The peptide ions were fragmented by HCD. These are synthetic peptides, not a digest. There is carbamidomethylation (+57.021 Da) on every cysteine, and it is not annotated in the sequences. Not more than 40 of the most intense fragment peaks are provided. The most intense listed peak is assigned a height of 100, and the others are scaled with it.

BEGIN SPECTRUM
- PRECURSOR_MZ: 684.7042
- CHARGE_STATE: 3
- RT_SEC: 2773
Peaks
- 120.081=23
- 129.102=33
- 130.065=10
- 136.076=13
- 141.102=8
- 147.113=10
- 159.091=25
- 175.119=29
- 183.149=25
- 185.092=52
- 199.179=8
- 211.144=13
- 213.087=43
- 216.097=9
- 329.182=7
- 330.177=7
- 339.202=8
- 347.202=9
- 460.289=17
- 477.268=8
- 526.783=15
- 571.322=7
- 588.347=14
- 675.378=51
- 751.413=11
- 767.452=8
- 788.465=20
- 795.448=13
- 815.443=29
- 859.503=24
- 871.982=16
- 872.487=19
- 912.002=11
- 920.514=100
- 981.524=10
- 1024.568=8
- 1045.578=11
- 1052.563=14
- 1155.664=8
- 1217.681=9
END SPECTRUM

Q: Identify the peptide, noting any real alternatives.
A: PDPLQQRTAWAISQLATR (confidence 0.99)

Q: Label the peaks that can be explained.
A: 159.091: Imm-W; 175.119: y1+; 183.149: int PL-CO; 185.092: a2+; 211.144: int PL; 213.087: b2+; 216.097: int SQ; 329.182: y6-H2O++; 330.177: y3-NH3+; 339.202: int PLQ; 347.202: y3+; 460.289: y4+; 571.322: y5-NH3+; 588.347: y5+; 675.378: y6+; 751.413: y13++; 788.465: y7+; 815.443: y14++; 859.503: y8+; 871.982: y15++; 872.487: y15++ isotope; 912.002: y16-NH3++; 920.514: y16++; 1045.578: y9+; 1217.681: y11+

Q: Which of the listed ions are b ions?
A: b2.

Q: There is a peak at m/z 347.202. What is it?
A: m/z 347.202 corresponds to y3+, i.e. the last 3 residues (ATR), charge 1+.